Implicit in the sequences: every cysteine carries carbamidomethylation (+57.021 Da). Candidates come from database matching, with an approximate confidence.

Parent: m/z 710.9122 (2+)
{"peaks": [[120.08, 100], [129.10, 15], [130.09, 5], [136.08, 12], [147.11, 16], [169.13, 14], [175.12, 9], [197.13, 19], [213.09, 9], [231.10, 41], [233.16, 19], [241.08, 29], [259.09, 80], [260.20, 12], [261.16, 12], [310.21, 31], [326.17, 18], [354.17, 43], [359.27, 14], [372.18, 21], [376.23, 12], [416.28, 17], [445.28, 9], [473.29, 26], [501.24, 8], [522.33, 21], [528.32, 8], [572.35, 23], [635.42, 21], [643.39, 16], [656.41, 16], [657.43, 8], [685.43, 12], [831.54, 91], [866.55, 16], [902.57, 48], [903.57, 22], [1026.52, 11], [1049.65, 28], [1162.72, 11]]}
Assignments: {"147.11": "y1 +K", "260.20": "y2 +L", "359.27": "y3 +V", "522.33": "y4 +Y", "635.42": "y5 +L", "831.54": "y7 +PV", "416.28": "y7²⁺", "902.57": "y8 +A", "1049.65": "y9 +F", "1162.72": "y10 +L", "259.09": "b2 +EE", "372.18": "b3 +L", "129.10": "y1-H2O", "130.09": "y1-NH3", "241.08": "b2-H2O", "354.17": "b3-H2O", "501.24": "b4-H2O", "231.10": "a2", "169.13": "internal PV-CO", "197.13": "internal PV", "233.16": "internal LF-CO", "261.16": "internal LF", "310.21": "internal PVL", "376.23": "internal VLY", "572.35": "internal PVLYV", "685.43": "internal PVLYVL", "120.08": "imm F", "136.08": "imm Y"}
Match: EELFAPVLYVLK
Assignment confidence: 99%
Chemical formula: C70H109N13O18
Explained intensity: 82%
Bonds covered: 9 of 11
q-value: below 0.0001
Protein match: Aldehyde dehydrogenase family 7 member B4 (ALDH7B4, Q9SYG7)
Measured neutral mass: 1419.810 Da
Order not shown by the fragments: P6-V7

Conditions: The sample originates from Arabidopsis thaliana. The sample: strain: Col-0; genotype: wild type; material: seedlings (cotyledons); treatment: none (no lincomycin); time: 6 days after sowing; extract: soluble protein fraction. Protein digestion was performed with trypsin. Measured on Q Exactive.